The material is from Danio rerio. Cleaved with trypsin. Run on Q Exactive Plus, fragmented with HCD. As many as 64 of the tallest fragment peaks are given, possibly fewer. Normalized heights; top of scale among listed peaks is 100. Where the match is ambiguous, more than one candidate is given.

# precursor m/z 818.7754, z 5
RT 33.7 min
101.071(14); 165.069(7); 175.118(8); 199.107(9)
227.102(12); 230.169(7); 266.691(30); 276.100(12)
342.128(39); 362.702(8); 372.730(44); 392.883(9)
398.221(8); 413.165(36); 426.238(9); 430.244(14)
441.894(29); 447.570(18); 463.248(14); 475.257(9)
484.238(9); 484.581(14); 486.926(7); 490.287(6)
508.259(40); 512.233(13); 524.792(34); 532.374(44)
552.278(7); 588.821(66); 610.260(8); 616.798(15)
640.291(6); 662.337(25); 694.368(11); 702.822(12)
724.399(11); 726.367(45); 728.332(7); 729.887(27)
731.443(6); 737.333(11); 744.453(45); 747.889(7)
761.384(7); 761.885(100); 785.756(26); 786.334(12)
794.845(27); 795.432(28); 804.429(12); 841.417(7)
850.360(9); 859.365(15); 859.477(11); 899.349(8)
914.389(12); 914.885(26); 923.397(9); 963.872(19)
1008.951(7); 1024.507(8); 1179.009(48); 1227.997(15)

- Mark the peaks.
  immonium Q = 101.071; y1 = 175.118; int PE-CO = 199.107; int PE = 227.102; cleaved tag = 230.169; y2++ = 266.691; int QM[Oxidation] = 276.100; int PED = 342.128; b4++ = 362.702; y4++ = 372.730; b5++ = 398.221; int PEDA = 413.165; y5++ = 430.244; b7++ = 475.257; b2 = 490.287; int PEDAV = 512.233; b8++ = 524.792; y2 = 532.374; y7++ = 552.278; b9++ = 588.821; y8++ = 616.798; int PEDAVQ = 640.291; b10++ = 662.337; y10++ = 702.822; b4 = 724.399; b11++ = 726.367; y11-H3PO4++ = 737.333; y4 = 744.453; b12++ = 761.885; y12-H3PO4++ = 794.845; b5 = 795.432; y13-H3PO4++ = 859.365; y5 = 859.477; y13-H2O++ = 899.349; y14-H3PO4++ = 923.397; y14-NH3++ = 963.872; b17++ = 1024.507; y19-H3PO4++ = 1179.009; y19++ = 1227.997

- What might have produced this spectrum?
  [TMT6plex]-M[Oxidation]LPHAPGVQM[Oxidation]QAIPEDAVQEDS[Phospho]GDEEDDPDK[TMT6plex]R
Chance of being right: 99%

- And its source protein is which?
  Histone deacetylase 1 (hdac1, A0A2R8QIW0), residues 373 to 404.

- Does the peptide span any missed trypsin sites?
  The number of missed sites is 1: after K31.

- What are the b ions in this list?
  b2, b4, b5, b7, b8, b9, b10, b11, b12 and b17.